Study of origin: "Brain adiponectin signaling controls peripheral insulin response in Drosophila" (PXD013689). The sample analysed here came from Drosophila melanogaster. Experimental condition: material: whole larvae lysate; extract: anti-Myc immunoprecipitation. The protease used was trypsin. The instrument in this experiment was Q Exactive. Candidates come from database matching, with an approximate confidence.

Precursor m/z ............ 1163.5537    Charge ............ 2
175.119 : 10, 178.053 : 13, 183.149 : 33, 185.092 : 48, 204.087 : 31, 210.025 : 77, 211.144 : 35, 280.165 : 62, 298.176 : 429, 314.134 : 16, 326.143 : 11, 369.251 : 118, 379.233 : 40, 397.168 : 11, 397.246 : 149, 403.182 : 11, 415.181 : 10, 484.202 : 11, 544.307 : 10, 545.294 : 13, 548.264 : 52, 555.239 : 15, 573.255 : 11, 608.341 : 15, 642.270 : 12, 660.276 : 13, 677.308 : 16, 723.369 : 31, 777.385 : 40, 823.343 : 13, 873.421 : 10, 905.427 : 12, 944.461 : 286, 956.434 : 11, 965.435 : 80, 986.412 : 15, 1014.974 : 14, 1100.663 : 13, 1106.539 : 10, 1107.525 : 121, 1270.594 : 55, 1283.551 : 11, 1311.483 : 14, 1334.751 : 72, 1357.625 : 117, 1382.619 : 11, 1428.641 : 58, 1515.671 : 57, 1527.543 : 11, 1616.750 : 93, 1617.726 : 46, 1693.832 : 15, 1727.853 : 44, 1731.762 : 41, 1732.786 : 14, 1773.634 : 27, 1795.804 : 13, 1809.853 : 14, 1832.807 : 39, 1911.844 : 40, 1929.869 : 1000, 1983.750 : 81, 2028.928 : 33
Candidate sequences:
- SPLVPTDTSASYYPGIEGC(+57.02)GVR (secure, 99%)
Molecular formula: C101H156N26O35S; Intensity explained: 81%; Backbone bonds with an ion: 15 of 21; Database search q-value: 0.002; Precursor neutral mass: 2325.093 Da; Peptide ends: one end was not made by the enzyme
Ions assigned: 175.119 (y1), 183.149 (PL-28 internal), 185.092 (b2), 211.144 (PL internal), 280.165 (b3-18), 298.176 (b3), 314.134 (PTD internal), 369.251 (a4), 379.233 (b4-18), 397.246 (b4), 415.181 (PTDT internal), 548.264 (y5), 573.255 (PTDTSA internal), 660.276 (y6-17), 677.308 (y6), 944.461 (y9), 956.434 (y18-18(2+)), 965.435 (y18(2+)), 1014.974 (y19(2+)), 1107.525 (y10), 1270.594 (y11), 1357.625 (y12), 1428.641 (y13), 1515.671 (y14), 1616.750 (y15), 1731.762 (y16), 1832.807 (y17), 1911.844 (y18-18), 1929.869 (y18), 2028.928 (y19)